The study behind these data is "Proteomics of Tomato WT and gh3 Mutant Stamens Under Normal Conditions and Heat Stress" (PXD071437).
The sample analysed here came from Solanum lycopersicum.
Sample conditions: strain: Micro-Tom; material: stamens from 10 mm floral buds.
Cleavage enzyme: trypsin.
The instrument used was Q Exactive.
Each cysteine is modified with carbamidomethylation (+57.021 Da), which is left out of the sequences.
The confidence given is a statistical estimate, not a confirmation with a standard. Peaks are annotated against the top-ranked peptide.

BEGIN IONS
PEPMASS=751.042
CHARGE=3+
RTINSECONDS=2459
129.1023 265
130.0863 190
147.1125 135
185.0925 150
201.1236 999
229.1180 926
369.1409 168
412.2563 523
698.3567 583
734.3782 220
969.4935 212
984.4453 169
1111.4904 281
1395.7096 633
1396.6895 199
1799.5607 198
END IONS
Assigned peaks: 147.1125 is y1 +K; 412.2563 is y4 +PPA; 969.4935 is y9; 1395.7096 is y13; 698.3567 is y13²⁺; 229.1180 is b2 +EV; 129.1023 is y1-H2O; 130.0863 is y1-NH3; 201.1236 is a2
ID: EVVEEQAAPETVKDEANPPAK [0.90]
PTMs: none
Matched intensity: 76%
Bond coverage: 5 of 20
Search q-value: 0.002
From protein: Histone H1 (P37218)
Residues: 11-31
Protein's organism: Solanum lycopersicum
Cleavage: one end was not made by the enzyme
Residues the ladder does not order: E1-V2, V3-A8, P9-V12, K13-N17, P18-A20